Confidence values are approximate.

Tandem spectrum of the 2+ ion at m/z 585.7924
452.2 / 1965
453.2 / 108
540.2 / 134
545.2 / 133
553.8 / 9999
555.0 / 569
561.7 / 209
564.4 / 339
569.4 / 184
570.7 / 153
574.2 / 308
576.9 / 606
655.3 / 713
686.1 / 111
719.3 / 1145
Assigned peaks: 452.2 y4, 719.3 b4, 576.9 parent-H2O 2+, 453.2 y4 M+1
Top hit: [+229.1629]-M[+15.9949]INDYGGR
Est. probability: 0.60
Close rivals: none
Neutral mass: 1169.570 Da

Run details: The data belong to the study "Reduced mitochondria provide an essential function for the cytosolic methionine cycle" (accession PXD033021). Derived from Paratrimastix pyriformis. Recorded for this sample: material: cells; tmt channels: differential centrifugation subcellular fractions (LOPIT). Digestion: trypsin. Instrument and fragmentation method: Orbitrap Fusion, CID. Fragments were measured at unit resolution, so match them within 0.5 m/z.